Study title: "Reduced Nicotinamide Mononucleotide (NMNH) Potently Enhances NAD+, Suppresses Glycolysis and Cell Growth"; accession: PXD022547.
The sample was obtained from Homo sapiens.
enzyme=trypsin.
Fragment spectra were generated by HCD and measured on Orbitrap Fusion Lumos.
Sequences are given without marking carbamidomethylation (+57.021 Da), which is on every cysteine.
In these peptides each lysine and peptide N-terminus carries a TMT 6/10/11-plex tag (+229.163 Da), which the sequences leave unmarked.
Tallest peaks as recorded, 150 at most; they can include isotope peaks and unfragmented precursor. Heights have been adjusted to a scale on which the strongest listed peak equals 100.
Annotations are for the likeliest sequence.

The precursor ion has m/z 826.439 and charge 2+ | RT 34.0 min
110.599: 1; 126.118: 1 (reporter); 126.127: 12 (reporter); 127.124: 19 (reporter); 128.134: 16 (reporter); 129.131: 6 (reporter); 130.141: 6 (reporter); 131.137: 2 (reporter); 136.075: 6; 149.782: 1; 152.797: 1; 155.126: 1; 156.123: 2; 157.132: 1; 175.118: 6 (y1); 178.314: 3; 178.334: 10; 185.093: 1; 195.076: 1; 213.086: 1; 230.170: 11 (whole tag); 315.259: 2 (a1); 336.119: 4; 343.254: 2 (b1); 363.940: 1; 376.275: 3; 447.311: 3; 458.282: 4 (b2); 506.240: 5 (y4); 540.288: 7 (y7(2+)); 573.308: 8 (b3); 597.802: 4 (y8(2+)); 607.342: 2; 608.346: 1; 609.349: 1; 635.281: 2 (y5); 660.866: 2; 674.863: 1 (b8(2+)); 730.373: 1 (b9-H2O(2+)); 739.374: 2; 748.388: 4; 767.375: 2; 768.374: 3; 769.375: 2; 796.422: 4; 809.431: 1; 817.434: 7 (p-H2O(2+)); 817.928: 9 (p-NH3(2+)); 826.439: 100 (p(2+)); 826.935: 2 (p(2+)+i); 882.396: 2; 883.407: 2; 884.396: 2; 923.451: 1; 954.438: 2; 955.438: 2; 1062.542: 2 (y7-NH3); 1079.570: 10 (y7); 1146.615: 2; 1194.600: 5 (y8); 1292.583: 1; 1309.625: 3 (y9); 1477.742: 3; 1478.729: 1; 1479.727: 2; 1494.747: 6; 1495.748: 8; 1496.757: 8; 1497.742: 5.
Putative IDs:
1) IDDSKEAMER, secure, 99%
Intensity explained: 70%; Bonds covered: 7 of 9; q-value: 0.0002; Protein: Transformer-2 protein homolog alpha (TRA2A, Q13595); Species: Homo sapiens